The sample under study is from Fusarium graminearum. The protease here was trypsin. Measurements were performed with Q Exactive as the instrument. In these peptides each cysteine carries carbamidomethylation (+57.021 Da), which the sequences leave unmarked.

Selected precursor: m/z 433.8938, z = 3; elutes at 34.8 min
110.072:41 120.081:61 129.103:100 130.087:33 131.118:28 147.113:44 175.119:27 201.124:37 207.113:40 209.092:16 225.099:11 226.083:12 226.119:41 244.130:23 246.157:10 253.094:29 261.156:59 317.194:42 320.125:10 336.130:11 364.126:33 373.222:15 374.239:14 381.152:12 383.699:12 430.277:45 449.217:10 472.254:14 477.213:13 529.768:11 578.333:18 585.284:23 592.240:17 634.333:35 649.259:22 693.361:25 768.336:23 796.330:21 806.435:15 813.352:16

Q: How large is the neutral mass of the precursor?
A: 1298.660 Da; that is (m/z − 1.00728) times 3.

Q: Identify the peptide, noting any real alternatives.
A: LQDHLDGFINK [0.99]

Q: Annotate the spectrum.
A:
ion	m/z
H immonium	110.072
F immonium	120.081
y1-H2O	129.103
y1-NH3	130.087
y1	147.113
y2-NH3	244.130
y2	261.156
DGF internal	320.125
y3	374.239
QDH internal	381.152
y8++	472.254
b4-NH3	477.213
y9++	529.768
y5	578.333
y10-NH3++	585.284
y6	693.361
y7	806.435